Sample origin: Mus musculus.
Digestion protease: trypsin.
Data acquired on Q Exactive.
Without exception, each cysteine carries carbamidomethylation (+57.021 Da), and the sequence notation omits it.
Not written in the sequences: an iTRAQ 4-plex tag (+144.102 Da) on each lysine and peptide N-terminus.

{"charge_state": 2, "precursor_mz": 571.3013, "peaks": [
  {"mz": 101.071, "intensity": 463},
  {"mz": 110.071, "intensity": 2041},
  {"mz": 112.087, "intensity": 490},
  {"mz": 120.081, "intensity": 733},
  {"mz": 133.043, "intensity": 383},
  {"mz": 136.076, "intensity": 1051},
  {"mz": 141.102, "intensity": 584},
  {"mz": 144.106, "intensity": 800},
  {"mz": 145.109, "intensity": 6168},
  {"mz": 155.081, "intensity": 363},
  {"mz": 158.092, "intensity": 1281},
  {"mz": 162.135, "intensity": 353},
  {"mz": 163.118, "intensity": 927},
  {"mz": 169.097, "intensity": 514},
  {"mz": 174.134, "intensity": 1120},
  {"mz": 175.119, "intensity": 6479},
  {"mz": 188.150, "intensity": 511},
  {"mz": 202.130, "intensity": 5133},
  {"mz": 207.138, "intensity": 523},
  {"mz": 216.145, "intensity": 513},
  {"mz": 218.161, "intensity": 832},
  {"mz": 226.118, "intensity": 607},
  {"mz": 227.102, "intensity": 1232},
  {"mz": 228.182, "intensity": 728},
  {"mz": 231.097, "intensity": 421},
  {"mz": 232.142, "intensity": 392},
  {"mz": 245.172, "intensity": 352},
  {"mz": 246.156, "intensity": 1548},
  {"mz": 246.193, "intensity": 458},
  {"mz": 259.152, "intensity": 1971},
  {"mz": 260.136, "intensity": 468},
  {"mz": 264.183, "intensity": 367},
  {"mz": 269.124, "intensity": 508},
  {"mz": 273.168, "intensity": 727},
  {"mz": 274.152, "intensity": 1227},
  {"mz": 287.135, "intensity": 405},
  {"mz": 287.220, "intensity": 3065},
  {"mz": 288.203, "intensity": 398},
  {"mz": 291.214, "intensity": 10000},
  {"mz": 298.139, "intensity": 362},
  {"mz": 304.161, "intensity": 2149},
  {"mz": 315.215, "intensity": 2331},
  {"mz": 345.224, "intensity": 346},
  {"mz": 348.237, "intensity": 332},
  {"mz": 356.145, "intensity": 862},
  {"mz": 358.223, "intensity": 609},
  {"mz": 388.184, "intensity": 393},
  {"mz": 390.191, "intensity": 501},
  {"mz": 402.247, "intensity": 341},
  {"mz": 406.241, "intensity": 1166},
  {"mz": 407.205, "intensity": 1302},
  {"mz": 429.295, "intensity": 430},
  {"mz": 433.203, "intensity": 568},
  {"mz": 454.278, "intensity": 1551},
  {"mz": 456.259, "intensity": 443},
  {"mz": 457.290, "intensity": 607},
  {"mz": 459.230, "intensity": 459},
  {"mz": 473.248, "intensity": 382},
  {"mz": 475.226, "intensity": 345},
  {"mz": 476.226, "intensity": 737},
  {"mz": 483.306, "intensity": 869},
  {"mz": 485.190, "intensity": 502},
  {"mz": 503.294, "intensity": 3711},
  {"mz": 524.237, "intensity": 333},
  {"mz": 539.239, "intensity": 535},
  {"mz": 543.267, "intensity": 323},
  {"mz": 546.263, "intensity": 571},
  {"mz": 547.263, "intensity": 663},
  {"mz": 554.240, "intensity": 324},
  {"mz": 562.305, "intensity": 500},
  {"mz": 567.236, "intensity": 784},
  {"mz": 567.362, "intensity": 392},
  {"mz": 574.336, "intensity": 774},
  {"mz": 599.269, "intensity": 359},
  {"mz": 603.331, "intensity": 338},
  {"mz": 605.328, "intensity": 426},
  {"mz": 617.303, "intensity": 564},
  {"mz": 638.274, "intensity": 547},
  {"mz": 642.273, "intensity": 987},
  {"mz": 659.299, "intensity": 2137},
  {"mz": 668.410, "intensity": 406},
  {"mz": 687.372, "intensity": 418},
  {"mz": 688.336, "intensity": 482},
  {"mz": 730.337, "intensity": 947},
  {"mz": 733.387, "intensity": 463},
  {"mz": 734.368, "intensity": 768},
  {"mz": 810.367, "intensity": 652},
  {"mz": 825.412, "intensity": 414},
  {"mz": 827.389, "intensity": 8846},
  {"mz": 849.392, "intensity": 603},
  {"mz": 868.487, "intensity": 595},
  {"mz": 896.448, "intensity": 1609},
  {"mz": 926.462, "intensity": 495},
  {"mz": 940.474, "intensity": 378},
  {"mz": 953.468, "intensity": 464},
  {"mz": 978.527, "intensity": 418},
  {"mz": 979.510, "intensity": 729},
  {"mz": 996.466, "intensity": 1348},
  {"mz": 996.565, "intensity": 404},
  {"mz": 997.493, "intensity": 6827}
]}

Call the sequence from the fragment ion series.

Precursor (2+) at m/z 571.3013: neutral mass 1140.588 Da.

y series (read from the C-terminus; start 19.018, water plus a proton):
y1 175.119: +156.101 = R
y2 304.161: +129.042 = E
y3 433.203: +129.042 = E
y5 659.299: +226.096 = a gap that may be E + P (this step gives no order)
y6 730.337: +71.038 = A
y7 827.389: +97.052 = P
y8 940.474: +113.085 = L/I
Spacing between the final y ion and MH+: 201.12 = G with the terminal +144.10

Here is the b series, read from the N-terminus and starting from a proton (1.007):
b1 202.130: +201.123 = G with the terminal +144.10
b2 315.215: +113.085 = L/I
b4 483.306: +168.091 = a gap that may be A + P (this step gives no order)

Result: GLPA[226.096 Da]EER, incomplete where a mass is shown. L is written for L/I.

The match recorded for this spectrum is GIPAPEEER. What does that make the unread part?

226.096: PE, 226.095 by calculation
Whole peptide: calculated 1140.590 Da, measured 1140.588.

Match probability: 99%
Interpreted peaks:
| m/z | ion |
|---|---|
| 112.09 | R-NH3 immonium |
| 145.11 | cleaved tag |
| 158.09 | y1-NH3 |
| 174.13 | a1 |
| 175.12 | y1 |
| 202.13 | b1 |
| 287.14 | y2-NH3 |
| 287.22 | a2 |
| 298.14 | int(APE) |
| 304.16 | y2 |
| 315.22 | b2 |
| 356.15 | int(PEE) |
| 433.20 | y3 |
| 483.31 | b4 |
| 485.19 | int(PEEE) |
| 524.24 | int(PAPEE) |
| 642.27 | y5-NH3 |
| 659.30 | y5 |
| 730.34 | y6 |
| 810.37 | y7-NH3 |
| 827.39 | y7 |
| 940.47 | y8 |